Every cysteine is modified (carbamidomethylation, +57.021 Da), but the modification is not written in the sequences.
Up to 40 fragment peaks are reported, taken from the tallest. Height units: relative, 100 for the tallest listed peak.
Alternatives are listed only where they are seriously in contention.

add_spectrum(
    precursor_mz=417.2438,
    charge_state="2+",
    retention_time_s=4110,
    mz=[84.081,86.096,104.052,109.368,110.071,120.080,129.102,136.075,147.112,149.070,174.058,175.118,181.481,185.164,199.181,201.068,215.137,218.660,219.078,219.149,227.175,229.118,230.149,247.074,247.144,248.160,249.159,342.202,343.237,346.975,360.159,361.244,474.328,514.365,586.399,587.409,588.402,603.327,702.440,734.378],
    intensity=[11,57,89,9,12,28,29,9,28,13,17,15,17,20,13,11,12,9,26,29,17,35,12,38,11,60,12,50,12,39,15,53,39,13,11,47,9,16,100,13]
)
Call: MDLLLTK [confident]
Chemical formula: C37H68N8O11S | Monoisotopic mass: 832.4728 Da | Precursor mass error: +0.3 ppm | Matched intensity: 70% | Precursor neutral mass: 832.473 Da
Ions assigned:
  702.440 y6
  104.052 M immonium
  248.160 y2
  86.096 L/I immonium
  361.244 y3
  342.202 internal-DLL
  587.409 y5
  474.328 y4
  247.074 b2
  229.118 internal-DL
  129.102 y1-18
  147.112 y1
  219.078 a2
  227.175 internal-LL
  360.159 b3
  199.181 internal-LL-28
  215.137 internal-LT
  230.149 y2-18
  343.237 y3-18
  84.081 K-17 immonium

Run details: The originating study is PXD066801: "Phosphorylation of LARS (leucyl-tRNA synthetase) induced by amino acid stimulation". Organism: Homo sapiens. Digestion enzyme: trypsin. Spectra from Orbitrap Eclipse.